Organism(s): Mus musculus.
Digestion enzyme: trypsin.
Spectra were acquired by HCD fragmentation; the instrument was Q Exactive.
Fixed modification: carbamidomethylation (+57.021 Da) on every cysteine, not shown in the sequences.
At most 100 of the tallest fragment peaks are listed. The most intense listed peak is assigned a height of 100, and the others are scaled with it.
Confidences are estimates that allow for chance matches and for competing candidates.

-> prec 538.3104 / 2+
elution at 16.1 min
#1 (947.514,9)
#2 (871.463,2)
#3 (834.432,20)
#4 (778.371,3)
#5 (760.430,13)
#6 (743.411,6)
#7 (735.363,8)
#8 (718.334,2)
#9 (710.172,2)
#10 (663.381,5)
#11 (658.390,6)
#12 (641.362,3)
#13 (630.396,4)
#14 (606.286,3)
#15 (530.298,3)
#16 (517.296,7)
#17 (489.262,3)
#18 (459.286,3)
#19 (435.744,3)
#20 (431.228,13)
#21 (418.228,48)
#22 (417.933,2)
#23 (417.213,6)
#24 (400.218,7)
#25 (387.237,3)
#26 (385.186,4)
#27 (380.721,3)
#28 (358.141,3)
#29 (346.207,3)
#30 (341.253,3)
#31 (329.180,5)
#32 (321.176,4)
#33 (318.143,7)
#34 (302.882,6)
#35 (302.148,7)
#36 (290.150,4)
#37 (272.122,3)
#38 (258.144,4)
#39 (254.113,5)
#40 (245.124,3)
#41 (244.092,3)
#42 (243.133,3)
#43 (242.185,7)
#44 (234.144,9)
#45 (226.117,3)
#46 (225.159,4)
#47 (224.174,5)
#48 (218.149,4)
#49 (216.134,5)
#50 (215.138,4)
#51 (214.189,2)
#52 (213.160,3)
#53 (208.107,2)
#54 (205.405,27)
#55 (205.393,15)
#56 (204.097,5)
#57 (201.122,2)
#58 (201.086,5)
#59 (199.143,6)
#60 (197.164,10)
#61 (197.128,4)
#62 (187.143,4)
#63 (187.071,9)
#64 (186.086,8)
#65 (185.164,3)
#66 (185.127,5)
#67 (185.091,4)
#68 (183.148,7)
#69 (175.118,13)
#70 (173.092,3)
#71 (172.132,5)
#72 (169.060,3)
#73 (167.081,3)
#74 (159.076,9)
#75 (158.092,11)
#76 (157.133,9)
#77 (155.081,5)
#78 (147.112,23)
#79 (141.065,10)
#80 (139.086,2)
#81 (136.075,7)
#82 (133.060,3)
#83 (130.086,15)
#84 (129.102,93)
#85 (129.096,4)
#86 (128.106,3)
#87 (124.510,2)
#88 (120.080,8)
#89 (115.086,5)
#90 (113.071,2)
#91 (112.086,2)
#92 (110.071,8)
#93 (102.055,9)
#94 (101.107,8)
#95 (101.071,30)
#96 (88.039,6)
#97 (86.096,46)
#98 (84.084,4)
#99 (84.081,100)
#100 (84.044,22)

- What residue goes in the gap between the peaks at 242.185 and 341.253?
  The observed gap, 99.068, agrees with the residue mass of valine (V), 99.068.

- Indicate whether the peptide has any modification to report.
  Yes. What should be reported: dioxidation on W4.

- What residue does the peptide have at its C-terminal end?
  Lysine, K.

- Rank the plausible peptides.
  KLVW(diox)VPSSK, high

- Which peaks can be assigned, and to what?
  K-NH3 immonium (84.081); L/I immonium (86.096); a1 (101.107); y1-H2O (129.102); y1-NH3 (130.086); y1 (147.112); a2 (214.189); y2-H2O (216.134); b2-H2O (224.174); b2-NH3 (225.159); y2 (234.144); b2 (242.185); internal PSS-H2O (254.113); internal PSS (272.122); y3 (321.176); b3 (341.253); y4-H2O (400.218); internal VW(diox)V (417.213); y4 (418.228); internal LVW(diox) (431.228); y5 (517.296); internal LVW(diox)V (530.298); a5 (630.396); b5-NH3 (641.362); b5 (658.390); y6-NH3 (718.334); y6 (735.363); y7 (834.432); y8 (947.514)

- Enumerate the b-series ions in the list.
  b2, b3 and b5.

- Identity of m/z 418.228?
  Peak m/z 418.228 -> y4: the last 4 residues (PSSK), charge 1+.

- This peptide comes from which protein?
  Myosin-9 (Myh9, Q8VDD5), residues 30 to 38.

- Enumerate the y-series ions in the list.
  y1, y2, y3, y4, y5, y6, y7 and y8.